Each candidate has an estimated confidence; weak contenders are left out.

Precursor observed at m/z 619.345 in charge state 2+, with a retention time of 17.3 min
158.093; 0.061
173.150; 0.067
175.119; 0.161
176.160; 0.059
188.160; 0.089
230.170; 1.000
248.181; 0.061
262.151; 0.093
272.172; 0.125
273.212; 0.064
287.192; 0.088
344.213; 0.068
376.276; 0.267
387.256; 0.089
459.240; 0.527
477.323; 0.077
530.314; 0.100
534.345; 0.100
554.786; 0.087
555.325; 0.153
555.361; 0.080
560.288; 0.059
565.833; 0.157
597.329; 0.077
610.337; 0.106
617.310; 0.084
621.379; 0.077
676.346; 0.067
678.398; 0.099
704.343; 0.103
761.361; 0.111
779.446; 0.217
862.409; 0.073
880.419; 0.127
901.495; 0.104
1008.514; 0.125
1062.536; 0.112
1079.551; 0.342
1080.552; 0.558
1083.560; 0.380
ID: (tmt)-GGDTGSGTK(tmt)
Posterior probability: 99%
Mods: a TMT 6/10/11-plex tag on the N-terminus and a TMT 6/10/11-plex tag on K9
Monoisotopic mass: 1236.6716 Da
Explained intensity: 49%
Bond coverage: 8 of 8
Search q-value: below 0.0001
From protein: RNA 2'-O-methyltransferase FBLL1 (Fbll1, Q80WS3)
Taxon: Mus musculus
Precursor neutral mass: 1236.675 Da
Fragment annotation:
158.093; 0.061 n/a
173.150; 0.067 n/a
175.119; 0.161 n/a
176.160; 0.059 n/a
188.160; 0.089 n/a
230.170; 1.000 tag ion
248.181; 0.061 n/a
262.151; 0.093 n/a
272.172; 0.125 n/a
273.212; 0.064 n/a
287.192; 0.088 b1
344.213; 0.068 b2
376.276; 0.267 y1
387.256; 0.089 n/a
459.240; 0.527 b3
477.323; 0.077 y2
530.314; 0.100 n/a
534.345; 0.100 y3
554.786; 0.087 n/a
555.325; 0.153 n/a
555.361; 0.080 n/a
560.288; 0.059 b4
565.833; 0.157 n/a
597.329; 0.077 n/a
610.337; 0.106 precursor-H2O(2+)
617.310; 0.084 b5
621.379; 0.077 y4
676.346; 0.067 a6
678.398; 0.099 y5
704.343; 0.103 b6
761.361; 0.111 b7
779.446; 0.217 y6
862.409; 0.073 b8
880.419; 0.127 n/a
901.495; 0.104 n/a
1008.514; 0.125 n/a
1062.536; 0.112 n/a
1079.551; 0.342 n/a
1080.552; 0.558 n/a
1083.560; 0.380 n/a

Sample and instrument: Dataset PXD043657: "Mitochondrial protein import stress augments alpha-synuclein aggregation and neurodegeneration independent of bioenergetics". The sample analysed here came from Mus musculus. The sample: material: spinal cord, Triton X-100 insoluble fraction; extract: 0.5% Triton X-100 insoluble fraction. enzyme=trypsin. The instrument was Orbitrap Fusion Lumos.